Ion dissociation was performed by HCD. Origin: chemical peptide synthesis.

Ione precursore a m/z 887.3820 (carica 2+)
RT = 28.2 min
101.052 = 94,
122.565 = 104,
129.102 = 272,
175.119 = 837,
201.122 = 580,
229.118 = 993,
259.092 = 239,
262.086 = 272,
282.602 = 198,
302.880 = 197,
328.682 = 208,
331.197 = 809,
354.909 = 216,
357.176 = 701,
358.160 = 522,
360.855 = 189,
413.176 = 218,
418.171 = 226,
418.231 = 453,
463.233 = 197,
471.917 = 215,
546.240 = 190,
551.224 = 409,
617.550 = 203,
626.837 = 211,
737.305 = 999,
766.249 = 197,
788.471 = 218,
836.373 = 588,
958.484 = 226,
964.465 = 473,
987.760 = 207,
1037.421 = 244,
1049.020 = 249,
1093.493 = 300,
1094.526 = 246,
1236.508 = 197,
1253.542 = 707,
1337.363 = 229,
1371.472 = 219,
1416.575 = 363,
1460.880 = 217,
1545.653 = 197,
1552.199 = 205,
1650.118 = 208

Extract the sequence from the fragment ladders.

Precursor: m/z 887.3820; charge: 2+; neutral mass: 1772.749 Da.

Stepping through the y ions from the C-terminus, beginning from water plus a proton (19.018):
y1 175.119: +156.101 = R
y? 551.224: +376.105 = a gap (residues unknown)
y? 737.305: +186.081 = W
y? 836.373: +99.068 = V
y? 964.465: +128.092 = K
y? 1093.493: +129.028 = E
y? 1253.542: +160.049 = C(+57.02)
y? 1545.653: +292.111 = tentatively E + Y, order unknown
Remaining mass between the last y ion and MH+: 228.10 = tentatively D + L/I, or E + V, or M + P, or N + N, order unknown

b-ion series, N-terminus onward, starting at 1.007 (a proton):
b2 229.118: +228.111 = tentatively D + L/I, or E + V, or M + P, order unknown
b3 358.160: +129.042 = E

Given the precursor mass, the b ion at 358.160 and the y ion at 1253.542 break bonds that are 163.06 apart: Y

So far the sequence reads <228.111>EYC[Carbamidomethyl]EKVW<376.105>R, with masses in place of the unread parts.

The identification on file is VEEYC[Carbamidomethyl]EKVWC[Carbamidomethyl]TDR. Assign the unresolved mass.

228.111: VE, 228.111 by calculation
376.105: C[Carbamidomethyl]TD, 376.105 by calculation
Total: 1772.750 Da calculated, 1772.749 Da from the precursor.

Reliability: firm, 99%
Annotation:
y1	175.119
y4	551.224
y5	737.305
y6	836.373
y7	964.465
y8	1093.493
y9	1253.542
y11	1545.653
b2	229.118
b3	358.160
y9-NH3	1236.508
a2	201.122
int(EE)	259.092
int(C[Carbamidomethyl]T)	262.086
int(C[Carbamidomethyl]EK)	418.171